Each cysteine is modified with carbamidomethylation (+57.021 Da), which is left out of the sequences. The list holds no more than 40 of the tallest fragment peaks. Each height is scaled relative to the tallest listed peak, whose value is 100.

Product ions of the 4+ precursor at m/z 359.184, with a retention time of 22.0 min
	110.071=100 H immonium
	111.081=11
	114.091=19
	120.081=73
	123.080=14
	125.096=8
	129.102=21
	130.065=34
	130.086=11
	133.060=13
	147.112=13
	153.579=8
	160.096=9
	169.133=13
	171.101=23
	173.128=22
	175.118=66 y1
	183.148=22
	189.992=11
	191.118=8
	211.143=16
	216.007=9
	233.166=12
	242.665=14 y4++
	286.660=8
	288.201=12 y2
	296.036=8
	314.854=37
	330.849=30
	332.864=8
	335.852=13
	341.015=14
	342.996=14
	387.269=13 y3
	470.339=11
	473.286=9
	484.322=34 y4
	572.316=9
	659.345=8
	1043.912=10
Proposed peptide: RWM(+15.99)ADHHPVLR - high, 90%
Mods: oxidation on M3; Calculated mass: 1432.7146 Da; Bonds covered: 4 of 10; Protein match: Transmembrane protein (PGPGW) (NITMOv2_4510, A0A0K2GJ34); Taxon: Nitrospira moscoviensis; Precursor neutral mass: 1432.707 Da

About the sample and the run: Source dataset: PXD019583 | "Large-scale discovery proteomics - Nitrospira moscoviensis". Taxon: Nitrospira moscoviensis. Sample conditions: run type: fraction series; strain: M-1; genome: NZ_CP011801.1; material: cells; medium: NOB mineral salts medium with nitrite; setting: membrane bioreactor, steady state; extract: soluble protein fraction, high pH reversed-phase fractionated; fraction: high pH fraction 6. The sample was digested using trypsin. Run on Q Exactive.